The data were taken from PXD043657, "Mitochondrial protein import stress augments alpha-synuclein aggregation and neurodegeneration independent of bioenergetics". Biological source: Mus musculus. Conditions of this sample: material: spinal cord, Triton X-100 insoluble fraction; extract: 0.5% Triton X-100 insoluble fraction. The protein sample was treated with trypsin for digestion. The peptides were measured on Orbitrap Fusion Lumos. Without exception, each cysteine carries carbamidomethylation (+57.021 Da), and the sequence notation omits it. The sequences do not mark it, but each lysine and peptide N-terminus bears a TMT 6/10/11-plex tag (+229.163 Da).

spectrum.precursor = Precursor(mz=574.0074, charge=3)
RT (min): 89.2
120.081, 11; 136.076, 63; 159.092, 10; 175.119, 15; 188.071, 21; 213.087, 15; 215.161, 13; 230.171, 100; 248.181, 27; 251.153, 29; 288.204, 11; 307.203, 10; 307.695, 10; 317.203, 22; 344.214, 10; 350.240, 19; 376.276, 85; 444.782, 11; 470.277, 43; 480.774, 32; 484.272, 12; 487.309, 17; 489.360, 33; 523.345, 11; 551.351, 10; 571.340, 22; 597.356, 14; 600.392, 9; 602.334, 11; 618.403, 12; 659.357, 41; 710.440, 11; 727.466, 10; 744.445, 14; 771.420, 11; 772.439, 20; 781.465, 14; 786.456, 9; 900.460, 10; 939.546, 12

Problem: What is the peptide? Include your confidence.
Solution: {"RDILPDYELK": "99%"}

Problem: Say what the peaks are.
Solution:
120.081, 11 unknown; 136.076, 63 immonium Y; 159.092, 10 unknown; 175.119, 15 unknown; 188.071, 21 unknown; 213.087, 15 int PD; 215.161, 13 unknown; 230.171, 100 whole tag; 248.181, 27 unknown; 251.153, 29 b2 2+; 288.204, 11 unknown; 307.203, 10 unknown; 307.695, 10 b3 2+; 317.203, 22 unknown; 344.214, 10 unknown; 350.240, 19 unknown; 376.276, 85 y1; 444.782, 11 unknown; 470.277, 43 b6 2+; 480.774, 32 unknown; 484.272, 12 b2-NH3; 487.309, 17 unknown; 489.360, 33 y2; 523.345, 11 unknown; 551.351, 10 unknown; 571.340, 22 unknown; 597.356, 14 b3-NH3; 600.392, 9 y3-H2O; 602.334, 11 unknown; 618.403, 12 y3; 659.357, 41 y9-NH3 2+; 710.440, 11 b4-NH3; 727.466, 10 b4; 744.445, 14 unknown; 771.420, 11 unknown; 772.439, 20 unknown; 781.465, 14 y4; 786.456, 9 unknown; 900.460, 10 unknown; 939.546, 12 b6

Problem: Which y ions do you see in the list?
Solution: y1, y2, y3 and y4.

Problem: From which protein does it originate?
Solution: Gamma-aminobutyric acid type B receptor subunit 1 (Gabbr1, Q9WV18), residues 202 to 211.